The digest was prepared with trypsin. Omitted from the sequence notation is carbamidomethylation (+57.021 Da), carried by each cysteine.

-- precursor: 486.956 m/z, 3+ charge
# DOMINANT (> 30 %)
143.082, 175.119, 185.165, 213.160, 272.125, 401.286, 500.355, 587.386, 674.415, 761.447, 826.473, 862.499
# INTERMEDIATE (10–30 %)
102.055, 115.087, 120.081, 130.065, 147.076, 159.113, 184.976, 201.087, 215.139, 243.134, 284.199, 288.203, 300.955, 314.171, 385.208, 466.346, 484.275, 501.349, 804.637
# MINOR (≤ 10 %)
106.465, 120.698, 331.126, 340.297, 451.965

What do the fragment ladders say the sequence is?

Precursor m/z 486.956, charge 3+, neutral mass 1457.846 Da.

y ladder, starting at 19.018 for water plus a proton, read from the C-terminus:
y1 175.119: +156.101 = R
y2 288.203: +113.084 = L/I
y3 401.286: +113.083 = L/I
y4 500.355: +99.069 = V
y5 587.386: +87.031 = S
y6 674.415: +87.029 = S
y7 761.447: +87.032 = S
y8 862.499: +101.052 = T
Subtracting the last y ion from MH+: 596.35 = an unassigned stretch

Reading the b ions from the N-terminus, with a proton (1.007) as the start:
b2 213.160: +212.153 = a gap that could be L/I + V
b3 284.199: +71.039 = A
b5 484.275: +200.076 = a gap that could be A + E

From b 484.275, y 862.499 and the neutral mass: 113.09 = L/I

These steps get as far as [212.153 Da]A[200.076 Da]LTSSSVLLR, leaving the gaps open. L stands for leucine or isoleucine, which have the same mass.

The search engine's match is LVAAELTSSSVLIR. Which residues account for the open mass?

212.153 Da is LV, whose residues add up to 212.152.
200.076 Da is AE, whose residues add up to 200.080.
Total: 1457.845 Da calculated, 1457.846 Da from the precursor.

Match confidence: high
Ion assignments:
ion	m/z
a2	185.165
y7	761.447
y5	587.386
y3	401.286
y6	674.415
y1	175.119
AAE internal	272.125
y4	500.355
AA internal	143.082
b2	213.160
y8	862.499
y2	288.203
AAEL internal	385.208
AE internal	201.087
E immonium	102.055
LT internal	215.139
b5	484.275
AA-28 internal	115.087
EL internal	243.134
b3	284.199
AEL internal	314.171